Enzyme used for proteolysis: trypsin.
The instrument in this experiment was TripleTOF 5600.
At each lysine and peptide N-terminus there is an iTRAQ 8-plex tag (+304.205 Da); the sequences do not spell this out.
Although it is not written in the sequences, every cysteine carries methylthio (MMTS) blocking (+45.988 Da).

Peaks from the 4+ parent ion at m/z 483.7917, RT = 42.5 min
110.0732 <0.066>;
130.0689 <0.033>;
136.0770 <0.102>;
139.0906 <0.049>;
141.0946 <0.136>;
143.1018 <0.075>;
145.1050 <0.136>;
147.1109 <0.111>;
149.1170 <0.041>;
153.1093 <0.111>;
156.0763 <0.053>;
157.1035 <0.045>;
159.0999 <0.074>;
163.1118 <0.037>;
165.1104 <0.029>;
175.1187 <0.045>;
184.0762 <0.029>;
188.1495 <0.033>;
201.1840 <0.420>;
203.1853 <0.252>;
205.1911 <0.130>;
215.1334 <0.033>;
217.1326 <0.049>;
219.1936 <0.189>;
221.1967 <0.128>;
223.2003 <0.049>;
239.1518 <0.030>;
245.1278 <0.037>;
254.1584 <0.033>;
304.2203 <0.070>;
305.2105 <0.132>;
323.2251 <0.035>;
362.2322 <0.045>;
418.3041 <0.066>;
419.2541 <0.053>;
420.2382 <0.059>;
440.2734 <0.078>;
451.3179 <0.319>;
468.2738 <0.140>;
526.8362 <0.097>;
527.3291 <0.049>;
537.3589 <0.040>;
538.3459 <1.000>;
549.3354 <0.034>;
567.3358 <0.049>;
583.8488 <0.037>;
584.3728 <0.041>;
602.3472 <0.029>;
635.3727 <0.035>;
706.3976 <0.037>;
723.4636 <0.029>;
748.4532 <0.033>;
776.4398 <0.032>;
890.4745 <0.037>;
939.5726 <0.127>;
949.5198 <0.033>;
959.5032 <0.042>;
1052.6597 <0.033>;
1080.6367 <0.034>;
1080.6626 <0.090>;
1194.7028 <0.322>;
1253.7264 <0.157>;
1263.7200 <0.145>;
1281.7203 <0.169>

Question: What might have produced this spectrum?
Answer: YVRPFLNSISK (firm, 99%)

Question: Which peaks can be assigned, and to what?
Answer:
ion	m/z
imm Y	136.0770
cleaved tag	305.2105
b3++	362.2322
a1	440.2734
y1	451.3179
b1	468.2738
y2	538.3459
b2-H2O	549.3354
b2	567.3358
a6	1052.6597
b6	1080.6626
b7	1194.7028
a8	1253.7264
b8-H2O	1263.7200
b8	1281.7203

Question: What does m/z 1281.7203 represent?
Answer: The peak at m/z 1281.7203 is the ion b8, which here means the first 8 residues (YVRPFLNS), charge 1+.

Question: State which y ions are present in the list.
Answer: y1 and y2.